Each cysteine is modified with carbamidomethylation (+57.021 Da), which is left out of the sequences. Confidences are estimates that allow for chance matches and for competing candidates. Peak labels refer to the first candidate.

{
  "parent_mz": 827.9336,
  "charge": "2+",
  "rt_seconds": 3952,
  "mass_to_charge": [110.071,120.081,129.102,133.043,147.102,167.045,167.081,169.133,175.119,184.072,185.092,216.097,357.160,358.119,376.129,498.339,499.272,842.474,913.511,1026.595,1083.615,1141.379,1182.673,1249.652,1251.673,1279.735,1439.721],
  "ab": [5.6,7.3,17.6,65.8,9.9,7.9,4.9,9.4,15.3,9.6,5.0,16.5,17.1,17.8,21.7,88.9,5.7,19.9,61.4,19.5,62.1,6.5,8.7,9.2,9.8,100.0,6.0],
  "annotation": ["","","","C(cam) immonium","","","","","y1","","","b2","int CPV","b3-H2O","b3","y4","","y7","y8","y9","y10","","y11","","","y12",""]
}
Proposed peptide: NTCPVGIATQDPILR - 99%
Mods: only the fixed ones; Elemental formula: C70H119N21O23S; Precursor error: +1.1 ppm; Explained intensity: 82%; Bonds covered: 9 of 14; From protein: glutamate synthase (NADH) (LOC101254281, A0A3Q7FKX4); Residues: 1274-1288; Observed mass: 1653.853 Da; Order not shown by the fragments: N1-T2, T9-D11, P12-L14

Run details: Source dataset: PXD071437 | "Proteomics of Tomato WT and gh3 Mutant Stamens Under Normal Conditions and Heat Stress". Origin (species): Solanum lycopersicum. The sample: strain: Micro-Tom; material: stamens from 10 mm floral buds. Digestion was done with trypsin. Measured on Q Exactive.